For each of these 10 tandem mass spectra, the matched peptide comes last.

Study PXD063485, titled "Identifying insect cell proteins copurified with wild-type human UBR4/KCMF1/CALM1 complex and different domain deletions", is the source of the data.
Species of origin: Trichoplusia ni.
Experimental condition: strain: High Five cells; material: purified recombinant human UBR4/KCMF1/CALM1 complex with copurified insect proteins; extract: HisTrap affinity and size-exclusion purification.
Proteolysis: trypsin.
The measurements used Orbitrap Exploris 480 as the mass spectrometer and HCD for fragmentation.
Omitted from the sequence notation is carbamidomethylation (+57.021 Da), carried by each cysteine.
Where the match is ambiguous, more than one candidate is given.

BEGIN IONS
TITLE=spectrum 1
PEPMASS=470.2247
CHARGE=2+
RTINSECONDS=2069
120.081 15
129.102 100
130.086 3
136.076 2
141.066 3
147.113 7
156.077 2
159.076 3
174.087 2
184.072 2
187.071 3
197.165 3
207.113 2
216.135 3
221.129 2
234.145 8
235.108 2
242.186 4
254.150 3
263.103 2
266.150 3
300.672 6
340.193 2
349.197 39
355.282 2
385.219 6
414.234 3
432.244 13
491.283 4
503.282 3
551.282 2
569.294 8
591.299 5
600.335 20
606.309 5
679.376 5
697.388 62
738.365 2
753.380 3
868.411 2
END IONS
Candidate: ADFDASVSK
Confidence: almost certain
Other candidates: nothing close
PTMs: none; Mass error: +0.3 ppm; Explained intensity: 43%; Backbone bonds with an ion: 6 of 8; Observed mass: 938.435 Da
What each peak is: y1 147.113, y2 234.145, y5 491.283, y6 606.309, y7 753.380, y8 868.411, b2 187.071, y1-H2O 129.102, y1-NH3 130.086, y2-H2O 216.135, a2 159.076, imm(F) 120.081

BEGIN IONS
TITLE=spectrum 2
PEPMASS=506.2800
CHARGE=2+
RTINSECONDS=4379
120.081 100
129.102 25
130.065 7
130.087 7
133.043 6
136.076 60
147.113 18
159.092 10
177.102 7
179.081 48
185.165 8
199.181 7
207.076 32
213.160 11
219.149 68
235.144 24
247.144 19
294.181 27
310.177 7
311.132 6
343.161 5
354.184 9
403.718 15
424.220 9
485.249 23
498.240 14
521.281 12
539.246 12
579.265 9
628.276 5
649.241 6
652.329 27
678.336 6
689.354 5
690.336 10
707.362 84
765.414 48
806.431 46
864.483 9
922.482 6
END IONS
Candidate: FVLLDNYK
Confidence: almost certain
Other candidates: nothing close
PTMs: none; Mass error: +1.7 ppm; Explained intensity: 50%; Backbone bonds with an ion: 7 of 7; Observed mass: 1010.545 Da
What each peak is: y1 147.113, y2 310.177, y3 424.220, y4 539.246, y5 652.329, y6 765.414, y7 864.483, b2 247.144, y1-H2O 129.102, y1-NH3 130.087, a2 219.149, int. VL-CO 185.165, int. VL 213.160, int. LDN 343.161, imm(F) 120.081, imm(Y) 136.076

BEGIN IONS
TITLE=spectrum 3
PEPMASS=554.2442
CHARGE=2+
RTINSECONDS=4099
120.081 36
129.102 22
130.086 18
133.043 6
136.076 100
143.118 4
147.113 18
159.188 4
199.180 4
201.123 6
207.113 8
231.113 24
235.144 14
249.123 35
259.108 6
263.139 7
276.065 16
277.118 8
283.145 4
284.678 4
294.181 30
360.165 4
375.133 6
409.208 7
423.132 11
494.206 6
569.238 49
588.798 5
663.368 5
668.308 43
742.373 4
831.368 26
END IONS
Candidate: EFYVCDFK
Confidence: almost certain
Other candidates: nothing close
PTMs: only the fixed ones; Mass error: -0.4 ppm; Explained intensity: 85%; Backbone bonds with an ion: 6 of 7; Observed mass: 1106.474 Da
What each peak is: y1 147.113, y2 294.181, y3 409.208, y4 569.238, y5 668.308, y6 831.368, b2 277.118, y1-H2O 129.102, y1-NH3 130.086, b2-H2O 259.108, a2 249.123, int. YV-CO 235.144, int. YV 263.139, int. CD 276.065, int. VCD 375.133, int. CDF 423.132, imm(F) 120.081, imm(C(cam)) 133.043, imm(Y) 136.076

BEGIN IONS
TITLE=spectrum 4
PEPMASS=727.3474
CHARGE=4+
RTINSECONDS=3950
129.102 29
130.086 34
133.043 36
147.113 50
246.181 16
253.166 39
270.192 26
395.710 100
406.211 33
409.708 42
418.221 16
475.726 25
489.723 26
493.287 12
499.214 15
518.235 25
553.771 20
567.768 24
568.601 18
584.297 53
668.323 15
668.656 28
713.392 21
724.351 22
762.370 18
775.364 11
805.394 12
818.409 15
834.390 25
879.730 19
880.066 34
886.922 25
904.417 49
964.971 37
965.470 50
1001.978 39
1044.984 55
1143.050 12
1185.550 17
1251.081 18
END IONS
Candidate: LRPGCPHCGVYSYRWLPANTDCVK
Confidence: almost certain
Other candidates: nothing close
PTMs: only the fixed ones; Mass error: +1.0 ppm; Explained intensity: 81%; Backbone bonds with an ion: 14 of 23; Observed mass: 2905.360 Da
What each peak is: y1 147.113, y2 246.181, y3 406.211, y8 904.417, y13(2+) 805.394, y14(2+) 886.922, y16(2+) 964.971, y17(2+) 1044.984, y22(3+) 879.730, b2 270.192, b5 584.297, b7 818.409, b7(2+) 409.708, b8(2+) 489.723, b9(2+) 518.235, b10(2+) 567.768, b14(3+) 568.601, b16(2+) 1001.978, b16(3+) 668.323, b18(3+) 724.351, b19(2+) 1143.050, b19(3+) 762.370, b21(2+) 1251.081, b21(3+) 834.390, y1-H2O 129.102, y1-NH3 130.086, b2-NH3 253.166, int. PANTD 499.214, imm(C(cam)) 133.043, b16(3+) 13C 668.656, y22(3+) 13C 880.066, y16(2+) 13C 965.470

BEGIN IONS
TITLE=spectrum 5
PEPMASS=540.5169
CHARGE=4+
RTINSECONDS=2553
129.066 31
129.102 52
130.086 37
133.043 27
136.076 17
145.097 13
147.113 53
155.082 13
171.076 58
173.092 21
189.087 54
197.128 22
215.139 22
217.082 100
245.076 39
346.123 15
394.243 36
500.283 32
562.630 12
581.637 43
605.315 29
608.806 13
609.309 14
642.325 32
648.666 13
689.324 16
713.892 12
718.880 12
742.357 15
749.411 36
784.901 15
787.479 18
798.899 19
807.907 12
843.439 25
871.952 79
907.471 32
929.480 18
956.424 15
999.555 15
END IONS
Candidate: TDEAGGMAARAEPDAQRTALK
Confidence: highly likely
Other candidates: nothing close
PTMs: none; Mass error: -2.4 ppm; Explained intensity: 70%; Backbone bonds with an ion: 9 of 20; Observed mass: 2158.038 Da
What each peak is: y1 147.113, y7 787.479, y7(2+) 394.243, y9 999.555, y9(2+) 500.283, y13(2+) 713.892, y14(2+) 749.411, y16(2+) 843.439, y16(3+) 562.630, y17(2+) 871.952, y17(3+) 581.637, y18(2+) 907.471, y18(3+) 605.315, b2 217.082, b3 346.123, y1-H2O 129.102, y1-NH3 130.086, a2 189.087, int. AG 129.066, int. TA-CO 145.097, int. TA-H2O 155.082, int. TA 173.092, int. DE 245.076

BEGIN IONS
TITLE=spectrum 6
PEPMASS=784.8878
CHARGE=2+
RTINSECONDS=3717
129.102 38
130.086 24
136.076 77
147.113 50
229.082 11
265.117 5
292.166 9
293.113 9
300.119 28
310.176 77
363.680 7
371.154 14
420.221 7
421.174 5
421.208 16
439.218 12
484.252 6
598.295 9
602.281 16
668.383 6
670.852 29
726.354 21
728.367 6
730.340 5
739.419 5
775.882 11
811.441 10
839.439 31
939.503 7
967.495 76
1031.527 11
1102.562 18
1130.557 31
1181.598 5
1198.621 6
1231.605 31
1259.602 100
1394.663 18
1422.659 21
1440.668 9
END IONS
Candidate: (ac)-ADAAARQLQYEYK
Confidence: almost certain
Other candidates: nothing close
PTMs: acetylation on the N-terminus; Mass error: -1.3 ppm; Explained intensity: 96%; Backbone bonds with an ion: 11 of 12; Observed mass: 1567.761 Da
What each peak is: y1 147.113, y2 310.176, y3 439.218, y4 602.281, y5 730.340, y9 1198.621, y11(2+) 670.852, y12(2+) 728.367, b2 229.082, b3 300.119, b4 371.154, b6 598.295, b7 726.354, b7(2+) 363.680, b8 839.439, b8(2+) 420.221, b9 967.495, b9(2+) 484.252, b10 1130.557, b11 1259.602, b12 1422.659, y1-H2O 129.102, y1-NH3 130.086, y2-H2O 292.166, y3-H2O 421.208, y9-NH3 1181.598, a8 811.441, a9 939.503, a10 1102.562, a11 1231.605, a12 1394.663, precursor-H2O(2+) 775.882, int. YE-CO 265.117, int. YE 293.113, int. QYE 421.174, imm(Y) 136.076

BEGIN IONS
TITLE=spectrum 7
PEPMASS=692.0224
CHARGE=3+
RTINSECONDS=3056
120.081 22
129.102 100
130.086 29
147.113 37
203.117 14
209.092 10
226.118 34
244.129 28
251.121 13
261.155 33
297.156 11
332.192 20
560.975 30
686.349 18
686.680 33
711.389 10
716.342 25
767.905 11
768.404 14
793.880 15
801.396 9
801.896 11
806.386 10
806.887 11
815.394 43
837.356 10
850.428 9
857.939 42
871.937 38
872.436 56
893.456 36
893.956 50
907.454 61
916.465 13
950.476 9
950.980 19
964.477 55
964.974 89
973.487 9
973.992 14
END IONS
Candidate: FMDERGTPLNRNPTIANK
Confidence: highly likely
Other candidates: nothing close
PTMs: none; Mass error: +1.4 ppm; Explained intensity: 69%; Backbone bonds with an ion: 7 of 17; Observed mass: 2073.045 Da
What each peak is: y1 147.113, y2 261.155, y3 332.192, y15(3+) 560.975, b7 837.356, b12(2+) 716.342, b14(2+) 815.394, b15(2+) 871.937, b16(2+) 907.454, b17(2+) 964.477, y1-H2O 129.102, y1-NH3 130.086, y2-NH3 244.129, b14-H2O(2+) 806.386, b14-NH3(2+) 806.887, a2 251.121, precursor-NH3(3+) 686.349, imm(F) 120.081, precursor-NH3(3+) 13C 686.680, b15(2+) 13C 872.436, b17(2+) 13C 964.974

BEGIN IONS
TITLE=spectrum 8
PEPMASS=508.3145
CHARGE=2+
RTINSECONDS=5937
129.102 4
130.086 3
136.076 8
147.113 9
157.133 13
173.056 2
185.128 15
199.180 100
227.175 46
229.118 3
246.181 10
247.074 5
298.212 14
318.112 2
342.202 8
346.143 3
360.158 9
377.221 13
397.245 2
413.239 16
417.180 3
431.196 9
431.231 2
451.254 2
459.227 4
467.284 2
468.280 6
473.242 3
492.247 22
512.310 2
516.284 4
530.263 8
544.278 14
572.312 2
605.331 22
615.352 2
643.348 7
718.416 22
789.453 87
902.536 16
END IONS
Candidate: LLALIDMVK
Confidence: almost certain
Other candidates: nothing close
PTMs: none; Mass error: -0.3 ppm; Explained intensity: 85%; Backbone bonds with an ion: 8 of 8; Observed mass: 1014.614 Da
What each peak is: y1 147.113, y2 246.181, y3 377.221, y4 492.247, y5 605.331, y6 718.416, y7 789.453, y8 902.536, b2 227.175, b3 298.212, y1-H2O 129.102, y1-NH3 130.086, a2 199.180, int. LA-CO 157.133, int. LA 185.128, int. ID 229.118, int. DM 247.074, int. LID 342.202, int. DMV 346.143, int. IDM 360.158, int. ALID 413.239, int. IDMV 459.227, int. LIDM 473.242

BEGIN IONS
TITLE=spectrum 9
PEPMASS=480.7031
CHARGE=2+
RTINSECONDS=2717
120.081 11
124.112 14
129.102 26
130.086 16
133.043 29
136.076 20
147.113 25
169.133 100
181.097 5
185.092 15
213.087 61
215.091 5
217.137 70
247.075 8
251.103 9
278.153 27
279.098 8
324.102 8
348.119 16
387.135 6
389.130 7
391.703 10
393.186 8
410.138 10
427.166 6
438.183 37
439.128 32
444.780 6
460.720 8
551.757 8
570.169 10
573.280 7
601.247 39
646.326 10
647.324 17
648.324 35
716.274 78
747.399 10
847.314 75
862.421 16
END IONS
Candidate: IMDYCMK
Confidence: almost certain
Other candidates: nothing close
PTMs: only the fixed ones; Mass error: +0.2 ppm; Explained intensity: 58%; Backbone bonds with an ion: 6 of 6; Observed mass: 959.392 Da
What each peak is: y1 147.113, y2 278.153, y3 438.183, y4 601.247, y5 716.274, y6 847.314, y1-H2O 129.102, y1-NH3 130.086, a2 217.137, int. MD 247.075, int. DY-CO 251.103, int. DY 279.098, int. YC 324.102, int. MDY 410.138, int. DYC 439.128, int. MDYC 570.169, imm(C(cam)) 133.043, imm(Y) 136.076

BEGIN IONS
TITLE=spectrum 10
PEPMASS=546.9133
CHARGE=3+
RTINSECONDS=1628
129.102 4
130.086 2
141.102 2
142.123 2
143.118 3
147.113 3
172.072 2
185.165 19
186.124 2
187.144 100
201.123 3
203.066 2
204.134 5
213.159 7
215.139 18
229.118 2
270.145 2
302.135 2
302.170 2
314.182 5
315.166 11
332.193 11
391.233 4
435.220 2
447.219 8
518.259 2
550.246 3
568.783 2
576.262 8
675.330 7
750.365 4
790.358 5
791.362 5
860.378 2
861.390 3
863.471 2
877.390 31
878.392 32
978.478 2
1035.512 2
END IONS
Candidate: NGSDETGDGSEAKPFK
Confidence: highly likely
Other candidates: nothing close
PTMs: none; Mass error: +0.7 ppm; Explained intensity: 6%; Backbone bonds with an ion: 5 of 15; Observed mass: 1637.718 Da
What each peak is: y1 147.113, y3 391.233, y10 1035.512, y10(2+) 518.259, y11(2+) 568.783, b2 172.072, y1-H2O 129.102, y1-NH3 130.086